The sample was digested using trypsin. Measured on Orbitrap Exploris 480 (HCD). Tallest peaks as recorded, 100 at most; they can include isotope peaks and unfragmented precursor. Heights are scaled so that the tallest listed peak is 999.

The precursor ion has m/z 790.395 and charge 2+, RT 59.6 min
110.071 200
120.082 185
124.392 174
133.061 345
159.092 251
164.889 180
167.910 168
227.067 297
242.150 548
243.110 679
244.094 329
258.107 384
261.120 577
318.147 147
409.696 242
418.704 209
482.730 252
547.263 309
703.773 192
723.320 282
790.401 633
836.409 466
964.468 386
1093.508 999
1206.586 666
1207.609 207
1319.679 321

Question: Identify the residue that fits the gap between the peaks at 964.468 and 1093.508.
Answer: The spacing of 129.040 matches glutamate (E), whose residue mass is 129.043.

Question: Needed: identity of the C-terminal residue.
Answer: N (asparagine).

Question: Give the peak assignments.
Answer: {"133.06": "y1 +N", "261.12": "y2 +Q", "723.32": "b6", "836.41": "b7 +I", "418.70": "b7 2+", "964.47": "b8 +Q", "482.73": "b8 2+", "1093.51": "b9 +E", "547.26": "b9 2+", "1206.59": "b10 +L", "1319.68": "b11 +L", "243.11": "y2-H2O", "244.09": "y2-NH3", "409.70": "b7-H2O 2+", "790.40": "precursor 2+", "242.15": "int. IQ", "258.11": "int. QE", "110.07": "imm. H"}

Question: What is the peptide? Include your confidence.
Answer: HQNQNTIQELLQN, very high

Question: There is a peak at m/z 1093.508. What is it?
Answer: The peak at m/z 1093.508 is the ion b9, which here means the first 9 residues (HQNQNTIQE), charge 1+.

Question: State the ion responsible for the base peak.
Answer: m/z 1093.508 corresponds to b9, i.e. the first 9 residues (HQNQNTIQE), charge 1+.

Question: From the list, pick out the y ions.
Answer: y1 and y2.

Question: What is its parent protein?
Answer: Desmoplakin (DSP, P15924), residues 65 to 77.